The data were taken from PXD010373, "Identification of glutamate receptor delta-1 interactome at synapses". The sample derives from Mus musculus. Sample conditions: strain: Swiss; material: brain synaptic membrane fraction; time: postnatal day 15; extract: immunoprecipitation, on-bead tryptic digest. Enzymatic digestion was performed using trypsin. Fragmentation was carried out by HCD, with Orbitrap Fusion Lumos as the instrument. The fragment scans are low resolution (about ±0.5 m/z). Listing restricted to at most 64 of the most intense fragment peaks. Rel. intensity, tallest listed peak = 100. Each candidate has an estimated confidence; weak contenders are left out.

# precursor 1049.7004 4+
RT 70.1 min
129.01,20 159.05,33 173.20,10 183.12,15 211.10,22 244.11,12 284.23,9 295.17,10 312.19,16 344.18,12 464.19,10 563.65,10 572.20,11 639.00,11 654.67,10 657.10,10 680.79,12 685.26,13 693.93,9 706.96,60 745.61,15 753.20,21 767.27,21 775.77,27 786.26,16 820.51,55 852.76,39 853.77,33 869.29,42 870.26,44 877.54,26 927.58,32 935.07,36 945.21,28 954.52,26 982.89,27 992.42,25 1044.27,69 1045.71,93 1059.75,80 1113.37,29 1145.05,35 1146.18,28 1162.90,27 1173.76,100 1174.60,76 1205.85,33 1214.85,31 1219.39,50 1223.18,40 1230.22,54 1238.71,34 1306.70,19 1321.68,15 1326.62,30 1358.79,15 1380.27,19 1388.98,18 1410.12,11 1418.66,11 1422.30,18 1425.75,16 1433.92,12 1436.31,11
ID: VGAKGPQQDS[Phospho]DSDDGEALGGNPM[Oxidation]VAGFQDDVDIEDQTHGK
Match probability: 50%
Other candidates: VGAKGPQQDSDS[Phospho]DDGEALGGNPM[Oxidation]VAGFQDDVDIEDQTHGK (25%)
Neutral mass: 4194.772 Da
Peak assignments under the best match:
  129.01 a2+ or y1-H2O+
  464.19 y8++
  685.26 y6+
  820.51 b17-H3PO4++ or y23+++
  869.29 b17++
  927.58 y8+
  954.52 b19++
  982.89 b20++ or y28+++
  1059.75 y19++
  1113.37 b23-H3PO4++
  1145.05 y21++
  1162.90 b24-H3PO4++
  1173.76 y22++
  1230.22 y23++
  1358.79 y26++